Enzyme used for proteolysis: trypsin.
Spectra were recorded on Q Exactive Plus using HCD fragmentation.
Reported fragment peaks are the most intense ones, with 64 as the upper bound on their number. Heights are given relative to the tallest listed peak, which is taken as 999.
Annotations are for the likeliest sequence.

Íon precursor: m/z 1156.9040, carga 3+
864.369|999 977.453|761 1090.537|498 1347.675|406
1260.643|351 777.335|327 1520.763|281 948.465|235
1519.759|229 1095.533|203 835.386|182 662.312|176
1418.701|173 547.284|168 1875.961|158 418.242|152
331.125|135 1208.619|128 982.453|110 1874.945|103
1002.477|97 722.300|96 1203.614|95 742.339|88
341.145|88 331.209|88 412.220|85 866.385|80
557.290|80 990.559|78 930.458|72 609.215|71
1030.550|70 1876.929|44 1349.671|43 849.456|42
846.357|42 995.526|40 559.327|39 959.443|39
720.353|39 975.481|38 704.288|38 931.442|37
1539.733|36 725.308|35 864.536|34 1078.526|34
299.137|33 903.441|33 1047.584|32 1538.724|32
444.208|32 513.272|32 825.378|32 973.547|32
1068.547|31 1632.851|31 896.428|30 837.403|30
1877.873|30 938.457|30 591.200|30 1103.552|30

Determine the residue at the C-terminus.
Arginine (R).

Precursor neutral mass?
Neutral mass = 3 × (m/z − 1.00728) = 3467.690 Da.

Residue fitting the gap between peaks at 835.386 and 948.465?
Gap 113.079: leucine or isoleucine (L/I), residue mass 113.084.

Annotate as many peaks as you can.
| m/z | ion |
|---|---|
| 331.209 | y3+ +GVR |
| 418.242 | y4+ +S |
| 547.284 | y5+ +E |
| 662.312 | y6+ +D |
| 777.335 | y7+ +D |
| 864.369 | y8+ +S |
| 977.453 | y9+ +L |
| 1090.537 | y10+ +L |
| 1203.614 | y11+ +L |
| 1260.643 | y12+ +G |
| 1347.675 | y13+ +S |
| 1418.701 | y14+ +A |
| 1519.759 | y15+ +T |
| 1632.851 | y16+ +L |
| 557.290 | b5+ |
| 720.353 | b6+ +Y |
| 835.386 | b7+ +D |
| 948.465 | b8+ +I |
| 1095.533 | b9+ +F |
| 1208.619 | b10+ +L |
| 1538.724 | b13+ +TDN |
| 846.357 | y8-H2O+ |
| 959.443 | y9-H2O+ |
| 930.458 | b8-H2O+ |
| 931.442 | b8-NH3+ |
| 299.137 | internal NPS |
| 331.125 | internal SQD |
| 412.220 | internal PSNL |
| 444.208 | internal ISQD |
| 1520.763 | y15+ isotope |
| 1539.733 | b13+ isotope |

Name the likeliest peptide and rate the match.
* LISQDYDIFLTDNPSNLTASGLLLSDDESGVR, 0.99

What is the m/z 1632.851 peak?
The peak at m/z 1632.851 is assigned to y16+, which represents the last 16 residues (LTASGLLLSDDESGVR), charge 1+.

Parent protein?
Phosphotransferase RcsD (rcsD, P39838), residues 727 to 758.

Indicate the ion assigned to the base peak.
m/z 864.369 is identified as y8+, representing the last 8 residues (SDDESGVR), charge 1+.